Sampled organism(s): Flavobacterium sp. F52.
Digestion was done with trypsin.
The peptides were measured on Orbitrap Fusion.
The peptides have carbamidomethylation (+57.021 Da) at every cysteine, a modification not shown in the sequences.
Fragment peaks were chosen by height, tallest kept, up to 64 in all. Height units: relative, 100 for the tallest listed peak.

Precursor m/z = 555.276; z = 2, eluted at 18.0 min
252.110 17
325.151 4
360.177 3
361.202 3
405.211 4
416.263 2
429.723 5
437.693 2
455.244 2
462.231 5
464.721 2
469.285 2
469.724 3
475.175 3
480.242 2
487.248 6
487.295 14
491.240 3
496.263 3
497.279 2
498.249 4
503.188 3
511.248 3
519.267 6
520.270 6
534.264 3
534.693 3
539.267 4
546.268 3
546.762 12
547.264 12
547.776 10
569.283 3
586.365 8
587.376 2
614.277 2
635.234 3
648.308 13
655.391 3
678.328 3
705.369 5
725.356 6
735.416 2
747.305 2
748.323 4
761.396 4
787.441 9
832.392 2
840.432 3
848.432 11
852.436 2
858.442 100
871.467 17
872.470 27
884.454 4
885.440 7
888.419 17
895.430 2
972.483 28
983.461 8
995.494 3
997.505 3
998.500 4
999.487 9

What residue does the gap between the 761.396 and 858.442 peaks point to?
The peaks are 97.046 apart, matching proline (P) with residue mass 97.053.

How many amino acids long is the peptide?
Peptide length = 9 residues.

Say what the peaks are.
y(2) = 361.20 | y(4) = 519.27 | y(6) = 761.40 | y(7) = 858.44 | y(7)²⁺ = 429.72 | y(8) = 972.48 | b(2) = 252.11 | b(6) = 648.31 | y(7)-H2O = 840.43 | prec-H2O²⁺ = 546.27 | prec-NH3²⁺ = 546.76 | prec-NH3²⁺ iso1 = 547.26

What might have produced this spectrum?
HNPIEGTWR, probability 99%

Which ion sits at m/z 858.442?
m/z 858.442 is identified as y(7), representing the last 7 residues (PIEGTWR), charge 1+.

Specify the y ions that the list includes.
y2, y4, y6, y7 and y8.

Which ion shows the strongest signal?
The peak at m/z 858.442 is assigned to y(7), which represents the last 7 residues (PIEGTWR), charge 1+.

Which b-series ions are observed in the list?
b2 and b6.